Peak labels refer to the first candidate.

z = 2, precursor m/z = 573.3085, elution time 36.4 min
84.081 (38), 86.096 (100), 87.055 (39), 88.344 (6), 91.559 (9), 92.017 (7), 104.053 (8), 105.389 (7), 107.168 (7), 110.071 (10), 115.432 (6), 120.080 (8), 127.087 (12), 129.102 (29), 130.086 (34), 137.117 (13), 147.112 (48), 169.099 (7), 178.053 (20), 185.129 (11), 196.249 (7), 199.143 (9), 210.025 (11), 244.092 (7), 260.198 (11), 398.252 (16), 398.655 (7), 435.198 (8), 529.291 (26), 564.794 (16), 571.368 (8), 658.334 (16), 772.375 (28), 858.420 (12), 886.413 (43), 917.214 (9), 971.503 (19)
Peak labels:
ion	m/z
y1 +K	147.112
y2 +I	260.198
b3 +[+57.0215]-RLA	398.252
b4 +M	529.291
b5 +E	658.334
b6 +N	772.375
b7 +N	886.413
y1-18	129.102
y1-17	130.086
b7-17^2	435.198
a7	858.420
precursor-17^2	564.794
internal LA	185.129
internal EN	244.092
immonium K-17	84.081
immonium L/I	86.096
immonium N	87.055
immonium M	104.053
Shortlist: {"[+57.0215]-RLAMENNIK": "moderate"}

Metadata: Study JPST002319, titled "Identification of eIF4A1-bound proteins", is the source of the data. Sample species: Homo sapiens. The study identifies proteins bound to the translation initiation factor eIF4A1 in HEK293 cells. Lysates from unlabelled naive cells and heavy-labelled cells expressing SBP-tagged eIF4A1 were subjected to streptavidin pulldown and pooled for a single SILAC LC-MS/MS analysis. SILAC labelling (light naive, heavy SBP-eIF4A1); streptavidin pulldown from lysates; pulldowns pooled; LC-MS/MS on Q Exactive. The sample: strain: HEK293; material: cells; extract: streptavidin pulldown; silac mix: light naive cells vs heavy SBP-tagged eIF4A1-expressing cells. Protein cleavage by trypsin. The instrument was Q Exactive.